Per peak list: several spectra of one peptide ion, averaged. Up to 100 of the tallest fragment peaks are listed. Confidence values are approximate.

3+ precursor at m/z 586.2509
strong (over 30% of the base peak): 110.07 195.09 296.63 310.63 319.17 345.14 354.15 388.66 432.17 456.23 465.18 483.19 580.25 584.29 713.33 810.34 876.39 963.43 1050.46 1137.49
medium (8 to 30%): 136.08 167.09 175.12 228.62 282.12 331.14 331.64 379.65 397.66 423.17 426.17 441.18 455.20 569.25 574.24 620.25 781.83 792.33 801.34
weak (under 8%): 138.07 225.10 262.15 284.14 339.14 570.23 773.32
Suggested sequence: HGSGSGHSSSYEQHGSR (firm)
Modified residues: none
Calculated monoisotopic mass: 1755.7309 Da
Backbone bonds with an ion: 16 of 16
Organism: Homo sapiens
Interpreted peaks:
  110.07 Imm-H
  136.08 Imm-Y
  167.09 a2
  175.12 y1
  195.09 b2
  225.10 internal-HS
  228.62 y4++
  262.15 y2
  282.12 b3
  284.14 y5-NH3++
  310.63 b7++
  319.17 y3
  339.14 b4
  345.14 b8-H2O++
  354.15 b8++
  388.66 b9-H2O++
  397.66 b9++
  426.17 b5
  432.17 b10-H2O++
  441.18 b10++
  455.20 a6
  456.23 y4
  465.18 b6-H2O
  483.19 b6
  569.25 y10++
  580.25 prec-H2O+++
  584.29 y5
  620.25 b7
  713.33 y6
  773.32 y15-NH3++
  781.83 y15++
  801.34 y16-H2O++
  810.34 y16++
  876.39 y7
  963.43 y8
  1050.46 y9
  1137.49 y10

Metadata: Sampled organism(s): Homo sapiens. The experiment used HCD for fragmentation.